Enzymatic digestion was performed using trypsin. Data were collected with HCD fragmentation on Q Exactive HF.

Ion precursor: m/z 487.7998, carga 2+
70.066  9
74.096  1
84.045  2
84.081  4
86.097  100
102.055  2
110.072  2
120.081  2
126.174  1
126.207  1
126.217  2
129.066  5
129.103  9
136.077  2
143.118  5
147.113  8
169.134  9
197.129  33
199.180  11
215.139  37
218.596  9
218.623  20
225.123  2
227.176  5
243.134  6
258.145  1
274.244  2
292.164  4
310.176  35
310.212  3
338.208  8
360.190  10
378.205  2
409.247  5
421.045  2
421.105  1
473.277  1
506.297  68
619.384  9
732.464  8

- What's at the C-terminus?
  Lysine (K)

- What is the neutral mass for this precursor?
  The neutral mass is 973.585 Da, from (m/z − 1.00728) × 2.

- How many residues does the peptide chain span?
  Residues: 8.

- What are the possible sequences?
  {"EILIPVYK": "99%"}

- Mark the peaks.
  * 86.097 = Imm-L/I
* 506.297 = y4+
* 215.139 = a2+
* 310.176 = y2+
* 197.129 = internal PV
* 199.180 = internal IL-CO
* 360.190 = internal PVY
* 70.066 = Imm-P
* 619.384 = y5+
* 169.134 = internal PV-CO
* 129.103 = y1-H2O+
* 147.113 = y1+
* 732.464 = y6+
* 338.208 = b3-H2O+
* 243.134 = b2+
* 227.176 = internal IL
* 409.247 = y3+
* 292.164 = y2-H2O+
* 84.081 = Imm-K-NH3
* 310.212 = internal IPV
* 84.045 = Imm-E-H2O
* 225.123 = b2-H2O+
* 136.077 = Imm-Y
* 102.055 = a1+
* 473.277 = internal IPVY